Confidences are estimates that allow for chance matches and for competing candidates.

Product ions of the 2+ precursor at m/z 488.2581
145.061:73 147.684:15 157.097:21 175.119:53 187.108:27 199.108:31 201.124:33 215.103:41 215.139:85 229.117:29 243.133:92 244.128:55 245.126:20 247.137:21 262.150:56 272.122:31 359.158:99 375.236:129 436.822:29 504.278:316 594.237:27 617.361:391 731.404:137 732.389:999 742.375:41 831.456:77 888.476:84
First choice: SGVDLELSR (0.99)
PTMs: none
Formula: C40H70N12O16
Monoisotopic mass: 974.5033 Da
Intensity explained: 90%
Bond coverage: 8 of 8
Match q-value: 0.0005
Neutral mass: 974.502 Da
Peak labels:
175.119: y1
262.150: y2
375.236: y3
504.278: y4
617.361: y5
732.389: y6
831.456: y7
888.476: y8
145.061: b2
244.128: b3
359.158: b4
245.126: y2-NH3
157.097: int GV
187.108: int VD-CO
201.124: int LS
215.103: int VD
215.139: int LE-CO
229.117: int DL
243.133: int LE
272.122: int GVD

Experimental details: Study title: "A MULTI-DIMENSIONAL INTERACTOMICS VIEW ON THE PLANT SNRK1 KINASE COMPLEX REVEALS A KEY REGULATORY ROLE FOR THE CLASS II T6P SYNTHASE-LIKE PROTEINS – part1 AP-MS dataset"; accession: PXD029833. The specimen is from Arabidopsis thaliana. The enzyme used for digestion was trypsin.